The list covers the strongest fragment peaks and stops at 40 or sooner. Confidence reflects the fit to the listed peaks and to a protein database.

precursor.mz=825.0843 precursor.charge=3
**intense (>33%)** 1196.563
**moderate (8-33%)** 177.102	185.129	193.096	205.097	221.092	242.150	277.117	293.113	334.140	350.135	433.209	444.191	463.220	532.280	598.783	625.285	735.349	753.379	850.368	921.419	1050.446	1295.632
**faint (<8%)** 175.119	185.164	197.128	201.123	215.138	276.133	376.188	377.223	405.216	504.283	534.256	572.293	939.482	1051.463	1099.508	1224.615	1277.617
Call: ALGYEIVGFEVVPC[+57.0215]SVKYDAEK (90%)
PTMs: carbamidomethylation on C14 | Error: +2.6 ppm | Matched intensity: 82% | Bond coverage: 10 of 21
Peak assignments:
* 1196.56 = y10
* 433.21 = int VGFE
* 334.14 = int GFE
* 193.10 = int GY-CO
* 350.14 = int GYE
* 598.78 = y10²⁺
* 753.38 = y6
* 185.13 = b2
* 221.09 = int GY
* 205.10 = int GF
* 242.15 = b3
* 1295.63 = y11
* 177.10 = int GF-CO
* 625.29 = y5
* 293.11 = int YE
* 277.12 = int FE
* 463.22 = int LGYE
* 735.35 = int PC[+57.0215]SVKY
* 444.19 = int VPC[+57.0215]S
* 405.22 = b4
* 939.48 = y8
* 1277.62 = y11-H2O
* 534.26 = b5
* 197.13 = int VP
* 1099.51 = y9
* 376.19 = int FEV

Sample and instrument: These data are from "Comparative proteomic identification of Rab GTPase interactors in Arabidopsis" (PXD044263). The sample was obtained from Arabidopsis thaliana. Sample details: strain: Col-0; material: roots; treatment: naphthyl acetic acid; dose: 5 µM; time: 3 days after treatment (17 days growth); medium: 0.3x Murashige and Skoog, 1% sucrose, liquid; extract: anti-GFP co-immunoprecipitation of crosslinked microsomes. Digestion of the proteins employed trypsin. These spectra were measured on Q Exactive.